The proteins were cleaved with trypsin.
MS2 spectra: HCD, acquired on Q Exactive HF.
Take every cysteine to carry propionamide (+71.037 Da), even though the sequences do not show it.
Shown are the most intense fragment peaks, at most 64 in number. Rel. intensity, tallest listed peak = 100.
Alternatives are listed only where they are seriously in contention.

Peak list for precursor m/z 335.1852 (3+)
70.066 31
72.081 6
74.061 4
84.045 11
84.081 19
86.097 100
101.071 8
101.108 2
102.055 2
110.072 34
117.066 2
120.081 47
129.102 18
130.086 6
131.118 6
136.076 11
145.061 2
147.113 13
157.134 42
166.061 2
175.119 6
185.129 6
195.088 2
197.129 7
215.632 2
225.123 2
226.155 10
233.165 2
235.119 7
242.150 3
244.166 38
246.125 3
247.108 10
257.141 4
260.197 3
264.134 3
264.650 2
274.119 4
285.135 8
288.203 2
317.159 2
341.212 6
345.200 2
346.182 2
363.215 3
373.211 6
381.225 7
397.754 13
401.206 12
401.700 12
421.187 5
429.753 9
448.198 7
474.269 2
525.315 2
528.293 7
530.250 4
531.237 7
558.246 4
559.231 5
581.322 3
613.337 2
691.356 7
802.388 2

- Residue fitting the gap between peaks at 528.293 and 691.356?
  The step is 163.063; tyrosine (Y) has residue mass 163.063 and matches it.

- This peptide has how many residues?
  It contains 8 residues.

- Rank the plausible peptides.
  ALQYFHPK
Estimated probability: 99%

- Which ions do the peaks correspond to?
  [(147.113, "y1"), (74.061, "y1 2+"), (244.166, "y2"), (381.225, "y3"), (528.293, "y4"), (264.650, "y4 2+"), (691.356, "y5"), (346.182, "y5 2+"), (185.129, "b2"), (129.102, "y1-H2O"), (130.086, "y1-NH3"), (226.155, "y2-H2O"), (363.215, "y3-H2O"), (802.388, "y6-NH3"), (401.700, "y6-NH3 2+"), (157.134, "a2"), (235.119, "internal HP"), (242.150, "internal LQ"), (257.141, "internal FH-CO"), (285.135, "internal FH"), (448.198, "internal YFH"), (70.066, "imm(P)"), (84.045, "imm(Q-NH3)"), (84.081, "imm(K-NH3)"), (86.097, "imm(L/I)"), (101.071, "imm(Q)"), (101.108, "imm(K)"), (110.072, "imm(H)"), (120.081, "imm(F)"), (136.076, "imm(Y)")]